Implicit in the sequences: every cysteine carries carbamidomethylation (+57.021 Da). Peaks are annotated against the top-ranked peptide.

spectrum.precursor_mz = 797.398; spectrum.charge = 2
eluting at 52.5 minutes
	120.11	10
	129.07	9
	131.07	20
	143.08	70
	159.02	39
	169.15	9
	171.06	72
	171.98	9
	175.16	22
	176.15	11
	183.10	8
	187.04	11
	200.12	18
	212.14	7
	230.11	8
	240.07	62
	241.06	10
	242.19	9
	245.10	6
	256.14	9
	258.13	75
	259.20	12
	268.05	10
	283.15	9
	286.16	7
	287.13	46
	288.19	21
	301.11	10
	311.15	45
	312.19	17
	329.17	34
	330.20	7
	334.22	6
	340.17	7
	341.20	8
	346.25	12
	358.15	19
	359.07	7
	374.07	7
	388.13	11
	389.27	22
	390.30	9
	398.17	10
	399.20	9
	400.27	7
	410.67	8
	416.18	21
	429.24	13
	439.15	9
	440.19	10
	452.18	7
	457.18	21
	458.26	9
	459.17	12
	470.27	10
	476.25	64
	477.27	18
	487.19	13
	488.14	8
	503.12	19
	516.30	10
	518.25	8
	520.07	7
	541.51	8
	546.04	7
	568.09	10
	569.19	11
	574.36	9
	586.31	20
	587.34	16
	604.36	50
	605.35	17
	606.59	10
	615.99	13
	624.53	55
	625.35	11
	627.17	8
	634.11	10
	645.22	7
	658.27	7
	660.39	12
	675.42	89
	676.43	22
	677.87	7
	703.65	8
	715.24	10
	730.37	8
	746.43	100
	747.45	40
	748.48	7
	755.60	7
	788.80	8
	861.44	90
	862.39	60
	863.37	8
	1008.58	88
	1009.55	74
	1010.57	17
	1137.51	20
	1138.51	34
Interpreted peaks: 175.16 y1 +R | 288.19 y2 +L | 389.27 y3 +T | 476.25 y4 +S | 604.36 y5 +Q | 675.42 y6 +A | 746.43 y7 +A | 861.44 y8 +D | 1008.58 y9 +F | 1137.51 y10 +E | 171.06 b2 +AV | 258.13 b3 +S | 329.17 b4 +A | 457.18 b5 +Q | 586.31 b6 +E | 658.27 y6-NH3 | 240.07 b3-H2O | 311.15 b4-H2O | 439.15 b5-H2O | 440.19 b5-NH3 | 715.24 b7-H2O | 143.08 a2 | 230.11 a3 | 301.11 a4 | 429.24 a5 | 569.19 b6-NH3 or y10(2+) | 120.11 F immonium | 477.27 y4 13C | 605.35 y5 13C | 676.43 y6 13C | 747.45 y7 13C | 862.39 y8 13C
Candidates, best first:
* AVSAQEFDAAQSTLR, 0.99
Modifications: none | Calculated mass: 1592.7794 Da | Explained intensity: 58% | Stretches of unproven order: A1-V2

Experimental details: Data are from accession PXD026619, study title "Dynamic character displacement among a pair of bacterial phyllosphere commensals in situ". Species listed for the study: Rhizobium sp. Leaf68 and Sphingomonas sp. Leaf257. Proteolysis was carried out with trypsin. Instrument: Orbitrap Fusion (fragmentation by HCD). Fragment tolerance: 0.5 m/z.